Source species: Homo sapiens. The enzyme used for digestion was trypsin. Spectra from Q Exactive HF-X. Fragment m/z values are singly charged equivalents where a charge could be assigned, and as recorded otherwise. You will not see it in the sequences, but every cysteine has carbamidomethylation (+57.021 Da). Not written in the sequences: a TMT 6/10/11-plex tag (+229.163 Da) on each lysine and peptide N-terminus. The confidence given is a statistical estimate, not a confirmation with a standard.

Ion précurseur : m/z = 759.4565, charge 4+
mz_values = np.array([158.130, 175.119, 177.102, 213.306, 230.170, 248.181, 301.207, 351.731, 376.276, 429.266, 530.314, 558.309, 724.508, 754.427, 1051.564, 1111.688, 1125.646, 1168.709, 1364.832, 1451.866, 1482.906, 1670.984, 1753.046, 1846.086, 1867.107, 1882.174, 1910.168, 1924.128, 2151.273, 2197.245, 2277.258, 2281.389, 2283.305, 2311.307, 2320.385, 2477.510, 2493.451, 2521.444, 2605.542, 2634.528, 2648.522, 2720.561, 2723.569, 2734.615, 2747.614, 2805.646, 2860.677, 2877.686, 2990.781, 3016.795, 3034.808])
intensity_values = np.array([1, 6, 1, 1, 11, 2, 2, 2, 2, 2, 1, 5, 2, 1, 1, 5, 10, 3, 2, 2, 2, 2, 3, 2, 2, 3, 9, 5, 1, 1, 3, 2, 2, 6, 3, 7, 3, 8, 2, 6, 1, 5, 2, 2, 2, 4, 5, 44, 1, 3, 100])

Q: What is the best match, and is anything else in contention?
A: AQEPVKGPVSTKPGSCPIILIR
Confidence in the match: very strong

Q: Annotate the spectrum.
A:
3034.81  parent
230.17  intact tag
1125.65  y10
1910.17  b12
2521.44  b18
2477.51  y19
2311.31  b16
175.12  y1
2634.53  b19
2860.68  b21
558.31  b3
1924.13  y16
1111.69  b6
1882.17  a12
2493.45  a18
1168.71  b7
1670.98  y13
2283.31  a16
301.21  b1
2747.61  b20
429.27  b2
2281.39  y17
2734.62  y21
1482.91  y11
1451.87  b10
724.51  y6
1867.11  y15
1364.83  b9
2151.27  b15
530.31  a3
754.43  b5

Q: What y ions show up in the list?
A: y1, y6, y10, y11, y13, y15, y16, y17, y19 and y21.

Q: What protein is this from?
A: Elafin (PI3, P19957), residues 61 to 82.